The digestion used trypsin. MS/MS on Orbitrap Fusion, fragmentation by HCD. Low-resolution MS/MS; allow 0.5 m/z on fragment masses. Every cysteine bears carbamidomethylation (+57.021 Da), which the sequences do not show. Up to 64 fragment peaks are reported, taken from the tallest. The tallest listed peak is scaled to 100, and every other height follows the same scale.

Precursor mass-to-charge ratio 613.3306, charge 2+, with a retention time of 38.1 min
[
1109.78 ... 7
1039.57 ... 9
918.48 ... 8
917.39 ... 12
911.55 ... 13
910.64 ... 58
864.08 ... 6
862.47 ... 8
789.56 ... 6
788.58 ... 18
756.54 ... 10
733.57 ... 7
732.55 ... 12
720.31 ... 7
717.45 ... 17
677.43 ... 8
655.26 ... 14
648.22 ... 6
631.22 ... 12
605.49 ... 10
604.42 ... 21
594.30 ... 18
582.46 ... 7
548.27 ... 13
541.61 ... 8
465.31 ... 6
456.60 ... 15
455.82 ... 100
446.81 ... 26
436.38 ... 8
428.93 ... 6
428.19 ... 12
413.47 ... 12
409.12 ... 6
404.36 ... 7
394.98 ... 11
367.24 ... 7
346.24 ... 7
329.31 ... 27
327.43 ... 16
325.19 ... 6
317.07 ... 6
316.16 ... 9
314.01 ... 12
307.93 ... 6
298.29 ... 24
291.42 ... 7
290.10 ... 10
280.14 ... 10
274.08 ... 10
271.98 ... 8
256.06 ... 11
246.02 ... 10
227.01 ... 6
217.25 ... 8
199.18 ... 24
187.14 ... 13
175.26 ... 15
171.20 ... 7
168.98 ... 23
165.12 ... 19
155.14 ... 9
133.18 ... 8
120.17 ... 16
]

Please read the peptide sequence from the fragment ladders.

Precursor record: m/z 613.3306 | charge 2+ | neutral mass 1224.647 Da.

y series read C-terminus first; origin at water plus a proton (19.018):
y1 175.26: +156.24 = R
y3 329.31: +154.05 = a mass that would fit G + P
y4 428.19: +98.88 = V
y5 541.61: +113.42 = L/I
y6 655.26: +113.65 = N
y7 756.54: +101.28 = T
y9 910.64: +154.10 = a mass that would fit G + P
y10 1039.57: +128.93 = E
Last y ion to whole peptide (MH+): 186.08 = a mass that would fit W, or A + D, or E + G, or S + V

The b ladder begins at 1.007 (a proton) and is read from the N-terminus:
b 187.14: +186.13 = a mass that would fit W, or A + D, or E + G, or S + V
b 316.16: +129.02 = E
b 413.47: +97.31 = P

Given the precursor mass, the b ion at 413.47 and the y ion at 756.54 break bonds that are 56.65 apart: G

Partial sequence: (186.13 Da)EPGTNLV(154.05 Da)R. L is written for L/I.

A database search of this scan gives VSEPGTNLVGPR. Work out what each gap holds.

VS weighs 186.100, for the gap of 186.13.
GP weighs 154.074, for the gap of 154.05.
Calculated mass 1224.646 Da; observed 1224.647 Da.

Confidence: 99%
Explained peaks:
y1: 175.26
b2: 187.14
b3-H2O: 298.29
b3: 316.16
y3: 329.31
b4: 413.47
y4: 428.19
y9^2: 455.82
y5: 541.61
precursor-H2O^2: 604.42
y6: 655.26
y7: 756.54
y9: 910.64
y9 13C: 911.55
y10: 1039.57
y11-NH3: 1109.78